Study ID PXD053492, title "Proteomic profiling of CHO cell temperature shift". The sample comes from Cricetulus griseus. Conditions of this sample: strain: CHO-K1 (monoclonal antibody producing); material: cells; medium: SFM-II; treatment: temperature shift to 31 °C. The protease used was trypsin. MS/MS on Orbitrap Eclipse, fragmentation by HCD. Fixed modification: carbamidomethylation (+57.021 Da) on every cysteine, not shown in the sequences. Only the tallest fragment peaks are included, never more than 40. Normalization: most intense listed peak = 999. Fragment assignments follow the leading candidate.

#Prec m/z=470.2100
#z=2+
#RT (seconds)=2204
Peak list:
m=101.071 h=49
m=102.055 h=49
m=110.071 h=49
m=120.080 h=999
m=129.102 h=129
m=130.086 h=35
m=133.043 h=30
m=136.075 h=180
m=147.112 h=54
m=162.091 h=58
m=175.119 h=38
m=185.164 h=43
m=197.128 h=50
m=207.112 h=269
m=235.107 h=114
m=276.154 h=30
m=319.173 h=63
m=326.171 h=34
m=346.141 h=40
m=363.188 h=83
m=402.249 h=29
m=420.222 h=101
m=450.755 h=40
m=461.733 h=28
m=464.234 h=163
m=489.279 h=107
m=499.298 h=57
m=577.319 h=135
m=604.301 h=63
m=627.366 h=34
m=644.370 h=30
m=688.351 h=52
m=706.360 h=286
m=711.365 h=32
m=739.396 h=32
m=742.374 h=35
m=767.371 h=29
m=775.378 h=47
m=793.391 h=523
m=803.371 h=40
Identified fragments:
136.075 imm. Y
175.119 y1
319.173 y3
489.279 y5
604.301 y6
767.371 y7
Peptide candidates:
- GDYDGIGSR, probability 90%
Monoisotopic mass: 938.4094 Da
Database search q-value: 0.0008
Residues whose order the peaks leave open: G1-D2, G5-I6, G7-S8
Likely also present: FSELTSEK (2+, m/z 470.73): y1 147.112, b2 235.107, y2 276.154, y3 363.188, y4 464.234, y5 577.319, y6 706.360, y7 793.391